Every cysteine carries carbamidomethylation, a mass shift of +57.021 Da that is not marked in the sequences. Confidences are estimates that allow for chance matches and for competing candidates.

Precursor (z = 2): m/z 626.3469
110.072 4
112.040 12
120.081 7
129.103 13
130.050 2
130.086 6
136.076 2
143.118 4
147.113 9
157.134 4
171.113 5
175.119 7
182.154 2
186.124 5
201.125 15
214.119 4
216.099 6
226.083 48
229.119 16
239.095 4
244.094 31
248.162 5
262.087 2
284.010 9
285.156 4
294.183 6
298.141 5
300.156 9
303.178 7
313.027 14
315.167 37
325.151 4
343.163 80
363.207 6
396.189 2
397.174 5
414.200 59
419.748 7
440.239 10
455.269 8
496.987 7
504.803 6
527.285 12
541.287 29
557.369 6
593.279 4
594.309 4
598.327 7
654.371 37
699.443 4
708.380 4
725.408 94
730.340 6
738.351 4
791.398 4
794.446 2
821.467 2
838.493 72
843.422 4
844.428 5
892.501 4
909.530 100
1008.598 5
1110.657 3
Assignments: 175.119 is y1, 303.178 is y2, 440.239 is y3, 541.287 is y4, 654.371 is y5, 725.408 is y6, 363.207 is y6 2+, 838.493 is y7, 419.748 is y7 2+, 909.530 is y8, 455.269 is y8 2+, 1008.598 is y9, 504.803 is y9 2+, 130.050 is b1, 244.094 is b2, 343.163 is b3, 414.200 is b4, 527.285 is b5, 598.327 is b6, 708.380 is y6-NH3, 821.467 is y7-NH3, 892.501 is y8-NH3, 226.083 is b2-H2O, 325.151 is b3-H2O, 396.189 is b4-H2O, 397.174 is b4-NH3, 794.446 is b8-H2O, 216.099 is a2, 315.167 is a3, 143.118 is internal VA-CO, 171.113 is internal VA, 186.124 is internal NV-CO, 214.119 is internal NV, 285.156 is internal NVA, 110.072 is imm. H
First choice: [+42.0106]-SNVAIALTHQR (secure, 99%)
Precursor error: +4.9 ppm
Intensity explained: 79%
Bonds covered: 10 of 10
Source protein: Potassium/sodium hyperpolarization-activated cyclic nucleotide-gated channel 3 (HCN3, Q9P1Z3)
Position in protein: 618-628
Organism: Homo sapiens
Observed mass: 1250.679 Da
Order not fixed by the main ion series: none

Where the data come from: The sample was sourced from Homo sapiens. Fragmentation was done with HCD.